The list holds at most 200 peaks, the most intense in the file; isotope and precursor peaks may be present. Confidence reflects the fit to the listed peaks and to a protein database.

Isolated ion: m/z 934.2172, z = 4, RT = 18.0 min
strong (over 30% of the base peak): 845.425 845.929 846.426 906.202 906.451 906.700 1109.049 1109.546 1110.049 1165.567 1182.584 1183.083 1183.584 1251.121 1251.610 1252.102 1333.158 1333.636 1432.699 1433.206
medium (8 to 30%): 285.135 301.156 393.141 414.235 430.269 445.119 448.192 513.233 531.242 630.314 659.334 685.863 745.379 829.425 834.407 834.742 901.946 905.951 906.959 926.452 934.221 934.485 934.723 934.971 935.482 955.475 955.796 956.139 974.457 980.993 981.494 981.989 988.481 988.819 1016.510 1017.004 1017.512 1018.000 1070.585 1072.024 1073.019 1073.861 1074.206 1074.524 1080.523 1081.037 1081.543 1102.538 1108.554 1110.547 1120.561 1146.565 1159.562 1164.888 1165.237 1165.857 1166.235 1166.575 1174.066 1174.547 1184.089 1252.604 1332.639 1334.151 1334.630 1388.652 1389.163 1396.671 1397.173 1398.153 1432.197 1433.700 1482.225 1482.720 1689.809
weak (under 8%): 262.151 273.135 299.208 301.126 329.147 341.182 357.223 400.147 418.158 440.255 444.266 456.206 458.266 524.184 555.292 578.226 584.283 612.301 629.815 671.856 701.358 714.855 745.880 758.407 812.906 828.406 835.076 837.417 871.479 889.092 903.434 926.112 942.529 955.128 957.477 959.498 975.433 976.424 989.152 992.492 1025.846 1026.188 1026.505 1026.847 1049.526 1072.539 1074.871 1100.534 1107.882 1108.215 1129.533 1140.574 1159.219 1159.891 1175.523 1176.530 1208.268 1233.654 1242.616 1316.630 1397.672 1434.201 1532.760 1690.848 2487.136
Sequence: IKGDTGSLVAQYHFGQAGVDSLRPYVEGGFGHQSR 99%
Formula: C165H249N49O51; Theoretical neutral mass: 3732.8397 Da; Mass error: -0.0 ppm; Precursor neutral mass: 3732.840 Da; Order taken from the database: G6-S7, L8-V9, G18-D20, S21-L22, P24-V26, E27-F30, G31-Q33, S34-R35
Identified fragments: 845.425 (y15++) | 1109.546 (y21++ M+1) | 1183.083 (y22++ M+1) | 1109.049 (y21++) | 1182.584 (y22++) | 845.929 (y15++ M+1) | 1183.584 (y22++ M+2) | 1110.049 (y21++ M+2) | 1333.636 (y12) | 906.700 (y34++++ M+3) | 1251.121 (y23++) | 846.426 (y15++ M+2) | 906.451 (y34++++ M+2) | 1433.206 (y26++ M+2) | 1432.699 (y26++ M+1) | 906.202 (y34++++ M+1) | 980.993 (y18++) | 1016.510 (y19++) | 1017.004 (y19++ M+1) | 1432.197 (y26++) | 905.951 (y34++++) | 834.742 (y23+++ M+1) | 1433.700 (y26++ M+3) | 1164.888 (y33+++) | 1184.089 (y22++ M+3) | 1110.547 (y21++ M+3) | 1334.630 (y12 M+1) | 1332.639 (y24++) | 981.494 (y18++ M+1) | 834.407 (y23+++) | 981.989 (y18++ M+2) | 1080.523 (y20++) | 1017.512 (y19++ M+2) | 414.235 (b4) | 1397.173 (y25++ M+1) | 1072.024 (y20-NH3++) | 685.863 (b13++) | 1073.861 (y30+++) | 1070.585 (b11) | 1174.066 (y22-NH3++) | 659.334 (b7) | 1396.671 (y25++) | 974.457 (y9) | 745.379 (y13++) | 285.135 (internal-HF) | 934.221 (precursor++++) | 1025.846 (y28+++) | 942.529 (b10) | 584.283 (y5) | 1397.672 (y25++ M+2) | 835.076 (y23+++ M+2) | 1233.654 (b12) | 262.151 (y2) | 1026.188 (y28+++ M+1) | 745.880 (y13++ M+1) | 955.128 (y26+++) | 1100.534 (y21-NH3++) | 299.208 (b3) | 1242.616 (y23-NH3++) | 871.479 (b9) | 357.223 (internal-SLR) | 1316.630 (y12-NH3)

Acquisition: Digest: trypsin. The measurements used Q Exactive as the mass spectrometer and HCD for fragmentation.